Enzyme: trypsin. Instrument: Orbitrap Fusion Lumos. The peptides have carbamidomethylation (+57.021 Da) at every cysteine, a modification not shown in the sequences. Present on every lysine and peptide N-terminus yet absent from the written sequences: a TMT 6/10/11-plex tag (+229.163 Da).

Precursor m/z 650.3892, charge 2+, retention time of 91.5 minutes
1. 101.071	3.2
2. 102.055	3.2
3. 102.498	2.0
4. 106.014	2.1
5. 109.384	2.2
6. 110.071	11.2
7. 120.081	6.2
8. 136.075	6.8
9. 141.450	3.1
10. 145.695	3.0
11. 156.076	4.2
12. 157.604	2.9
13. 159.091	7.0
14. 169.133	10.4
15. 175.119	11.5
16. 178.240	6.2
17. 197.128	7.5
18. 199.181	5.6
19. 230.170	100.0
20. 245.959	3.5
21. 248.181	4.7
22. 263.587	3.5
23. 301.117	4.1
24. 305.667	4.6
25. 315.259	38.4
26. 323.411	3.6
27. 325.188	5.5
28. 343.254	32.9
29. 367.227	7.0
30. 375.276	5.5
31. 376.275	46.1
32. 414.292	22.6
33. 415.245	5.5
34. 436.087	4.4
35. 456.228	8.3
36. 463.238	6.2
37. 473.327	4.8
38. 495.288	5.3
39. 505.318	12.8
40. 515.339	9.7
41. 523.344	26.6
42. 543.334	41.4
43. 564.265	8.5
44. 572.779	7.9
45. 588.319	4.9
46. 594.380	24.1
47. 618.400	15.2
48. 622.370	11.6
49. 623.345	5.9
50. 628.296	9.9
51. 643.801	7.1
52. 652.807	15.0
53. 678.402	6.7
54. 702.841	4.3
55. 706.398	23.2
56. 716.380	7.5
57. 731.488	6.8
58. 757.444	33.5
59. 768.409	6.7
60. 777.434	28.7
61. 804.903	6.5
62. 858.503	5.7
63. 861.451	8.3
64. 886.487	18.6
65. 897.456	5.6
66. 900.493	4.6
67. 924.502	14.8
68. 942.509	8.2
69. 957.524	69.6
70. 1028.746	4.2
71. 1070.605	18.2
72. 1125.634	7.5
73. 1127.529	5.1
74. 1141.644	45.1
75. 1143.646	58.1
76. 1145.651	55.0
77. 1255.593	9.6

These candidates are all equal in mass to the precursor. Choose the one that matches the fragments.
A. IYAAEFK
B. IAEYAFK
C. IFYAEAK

The answer is IAEYAFK, option B. Matched b and y ions per candidate: 6 for A, 12 for B and 4 for C.

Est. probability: 99%
Labelled peaks:
m/z 102.06: imm. E
m/z 120.08: imm. F
m/z 136.08: imm. Y
m/z 230.17: whole tag
m/z 315.26: a1
m/z 343.25: b1
m/z 376.28: y1
m/z 414.29: b2
m/z 515.34: a3
m/z 523.34: y2
m/z 543.33: b3
m/z 594.38: y3
m/z 678.40: a4
m/z 706.40: b4
m/z 757.44: y4
m/z 777.43: b5
m/z 886.49: y5
m/z 924.50: b6
m/z 957.52: y6